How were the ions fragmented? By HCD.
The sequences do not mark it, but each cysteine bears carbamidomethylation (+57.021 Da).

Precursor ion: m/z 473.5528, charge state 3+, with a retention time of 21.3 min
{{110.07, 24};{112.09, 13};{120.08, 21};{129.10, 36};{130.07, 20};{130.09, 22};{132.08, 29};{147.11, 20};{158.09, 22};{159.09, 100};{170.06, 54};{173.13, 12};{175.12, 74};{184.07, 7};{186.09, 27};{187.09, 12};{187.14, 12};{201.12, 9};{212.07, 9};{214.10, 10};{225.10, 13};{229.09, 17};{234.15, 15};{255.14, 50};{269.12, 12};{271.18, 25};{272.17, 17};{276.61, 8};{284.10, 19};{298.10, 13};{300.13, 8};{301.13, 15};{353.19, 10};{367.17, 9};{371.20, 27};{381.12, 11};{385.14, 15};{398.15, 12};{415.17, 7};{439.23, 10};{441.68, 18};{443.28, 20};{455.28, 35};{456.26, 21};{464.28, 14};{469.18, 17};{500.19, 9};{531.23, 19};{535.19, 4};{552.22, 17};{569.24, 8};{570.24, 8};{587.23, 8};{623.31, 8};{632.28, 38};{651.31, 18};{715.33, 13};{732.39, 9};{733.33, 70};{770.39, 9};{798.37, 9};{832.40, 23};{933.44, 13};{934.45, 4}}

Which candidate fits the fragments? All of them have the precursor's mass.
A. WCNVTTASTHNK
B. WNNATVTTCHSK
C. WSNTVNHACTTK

The peptide is WNNATVTTCHSK (B).

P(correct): 99%
Assignments: 159.09 (immonium W), 733.33 (y6), 632.28 (y5), 129.10 (y1-H2O), 371.20 (y3), 110.07 (immonium H), 832.40 (y7), 130.09 (y1-NH3), 147.11 (y1), 531.23 (y4), 284.10 (b2-NH3), 469.18 (b4-NH3), 301.13 (b2), 234.15 (y2), 933.44 (y8), 398.15 (b3-NH3), 353.19 (y3-H2O), 500.19 (internal TTCH), 367.17 (y6^2), 570.24 (b5-NH3), 300.13 (internal NNA), 415.17 (b3)